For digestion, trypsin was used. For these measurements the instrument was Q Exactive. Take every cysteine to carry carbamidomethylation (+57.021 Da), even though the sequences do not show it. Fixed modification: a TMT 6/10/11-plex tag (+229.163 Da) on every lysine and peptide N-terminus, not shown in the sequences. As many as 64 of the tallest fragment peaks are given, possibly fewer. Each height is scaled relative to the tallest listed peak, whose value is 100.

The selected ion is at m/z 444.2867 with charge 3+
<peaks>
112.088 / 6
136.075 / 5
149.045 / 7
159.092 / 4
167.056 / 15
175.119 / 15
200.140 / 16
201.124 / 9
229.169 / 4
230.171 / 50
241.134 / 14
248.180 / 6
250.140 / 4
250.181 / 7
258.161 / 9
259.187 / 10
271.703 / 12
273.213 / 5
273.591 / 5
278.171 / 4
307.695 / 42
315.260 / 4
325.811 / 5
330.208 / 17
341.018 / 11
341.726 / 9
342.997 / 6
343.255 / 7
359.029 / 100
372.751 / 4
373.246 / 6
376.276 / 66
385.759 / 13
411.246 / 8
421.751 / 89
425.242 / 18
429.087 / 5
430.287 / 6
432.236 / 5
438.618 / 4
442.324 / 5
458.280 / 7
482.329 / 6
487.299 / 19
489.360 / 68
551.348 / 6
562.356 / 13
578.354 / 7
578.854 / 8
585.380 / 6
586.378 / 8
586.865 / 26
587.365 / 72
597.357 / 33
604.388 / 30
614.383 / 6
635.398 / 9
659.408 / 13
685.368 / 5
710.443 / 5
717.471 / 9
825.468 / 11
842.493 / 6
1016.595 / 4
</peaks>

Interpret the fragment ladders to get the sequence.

The precursor, m/z 444.2867 with charge state 3+, has neutral mass 1329.838 Da.

y series (read from the C-terminus; start 19.018, water plus a proton):
y1 376.276: +357.258 = K(+229.16)
y2 489.360: +113.084 = L/I
y3 604.388: +115.028 = D
y4 717.471: +113.083 = L/I
Last y ion to MH+: 613.37 = a stretch that the mass alone does not identify

b series, read from the N-terminus, starting from a proton (1.007):
b1 343.255: +342.248 = L/I with the terminal +229.16
b3 614.383: +271.128 = a mass that would fit D + R
b5 842.493: +228.110 = a mass that would fit D + L/I, or E + V, or M + P
Going from the last b ion to the whole peptide (MH+ minus water): 470.34 = a mass that would fit K(+229.16) + L/I

From these steps alone: L[271.128 Da]LDLK. Any L could be I.

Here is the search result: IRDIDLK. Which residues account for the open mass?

271.128 Da is RD, whose residues add up to 271.128.
Whole peptide: calculated 1329.839 Da, measured 1329.838.

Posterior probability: 0.99
Assignments:
- y1+, 376.276
- y2+, 489.360
- y3+, 604.388
- y4+, 717.471
- y5+++, 278.171
- y6+++, 330.208
- b1+, 343.255
- b2++, 250.181
- b3+, 614.383
- b3++, 307.695
- b5+, 842.493
- b5++, 421.751
- y3-H2O+, 586.378
- y3-NH3+, 587.365
- b2-NH3+, 482.329
- b3-NH3+, 597.357
- b4-NH3+, 710.443
- b5-NH3+, 825.468
- a1+, 315.260
- immonium R-NH3, 112.088
- cleaved tag, 230.171